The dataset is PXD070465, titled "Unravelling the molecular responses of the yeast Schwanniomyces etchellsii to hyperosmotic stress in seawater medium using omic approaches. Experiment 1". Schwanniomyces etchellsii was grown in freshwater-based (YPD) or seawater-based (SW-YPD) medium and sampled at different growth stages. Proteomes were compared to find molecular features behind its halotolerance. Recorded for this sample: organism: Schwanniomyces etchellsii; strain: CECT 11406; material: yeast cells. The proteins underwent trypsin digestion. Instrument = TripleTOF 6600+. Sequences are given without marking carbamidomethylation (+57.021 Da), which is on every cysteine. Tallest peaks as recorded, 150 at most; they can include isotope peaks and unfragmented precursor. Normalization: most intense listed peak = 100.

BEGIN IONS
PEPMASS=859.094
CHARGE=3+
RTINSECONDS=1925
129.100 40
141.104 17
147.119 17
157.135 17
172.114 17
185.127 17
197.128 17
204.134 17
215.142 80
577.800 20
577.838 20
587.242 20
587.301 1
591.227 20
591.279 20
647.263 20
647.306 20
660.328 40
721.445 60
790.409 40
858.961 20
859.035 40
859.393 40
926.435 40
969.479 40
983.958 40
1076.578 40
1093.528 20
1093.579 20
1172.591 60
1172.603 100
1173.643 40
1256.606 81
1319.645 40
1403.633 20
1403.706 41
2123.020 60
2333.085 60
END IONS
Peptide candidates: {"SDAVAAHGLTAVYFPDGIDGPGFLGK": "possible"}
Measured neutral mass: 2574.260 Da
Explained peaks:
204.134,y(2)
577.800,y(12)-H2O^2+
660.328,y(13)^2+
790.409,y(8)
1093.528,y(22)-NH3^2+
1093.579,b(12)
1172.591,y(12)
1256.606,b(13)
1319.645,y(13)
1403.706,b(14)